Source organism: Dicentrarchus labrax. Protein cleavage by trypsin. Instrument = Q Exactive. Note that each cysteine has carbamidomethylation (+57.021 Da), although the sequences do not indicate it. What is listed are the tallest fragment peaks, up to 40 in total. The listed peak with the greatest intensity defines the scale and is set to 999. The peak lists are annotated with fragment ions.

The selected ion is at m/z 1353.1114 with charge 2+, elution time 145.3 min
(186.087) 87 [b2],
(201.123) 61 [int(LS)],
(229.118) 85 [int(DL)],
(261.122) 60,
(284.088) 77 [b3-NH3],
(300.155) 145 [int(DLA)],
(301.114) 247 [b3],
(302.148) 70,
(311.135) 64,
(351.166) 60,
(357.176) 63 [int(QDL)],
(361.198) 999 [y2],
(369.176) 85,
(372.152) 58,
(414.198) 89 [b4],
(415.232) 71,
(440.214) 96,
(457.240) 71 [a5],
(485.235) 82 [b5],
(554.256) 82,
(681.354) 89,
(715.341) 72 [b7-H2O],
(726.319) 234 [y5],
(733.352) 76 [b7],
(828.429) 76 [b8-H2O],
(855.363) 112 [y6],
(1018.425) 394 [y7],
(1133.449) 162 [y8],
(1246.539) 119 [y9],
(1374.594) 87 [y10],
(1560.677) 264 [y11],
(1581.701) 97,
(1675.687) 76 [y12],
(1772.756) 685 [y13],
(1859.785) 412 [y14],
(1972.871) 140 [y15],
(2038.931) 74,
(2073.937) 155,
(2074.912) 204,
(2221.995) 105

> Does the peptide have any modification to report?
None to report.

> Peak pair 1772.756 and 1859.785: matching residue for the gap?
The gap is 87.029, which matches serine (S), residue mass 87.032.

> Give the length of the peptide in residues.
22 residues in total.

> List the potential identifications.
* GQDLAFTLSPDWQIDYESYDWR, confident, 99%

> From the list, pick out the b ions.
b2, b3, b4, b5 and b7.

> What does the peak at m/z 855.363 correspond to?
m/z 855.363 is assigned as y6, that is, the last 6 residues (ESYDWR), charge 1+.

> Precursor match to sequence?
The error is 0.0 ppm relative to the theoretical m/z of 1353.1114.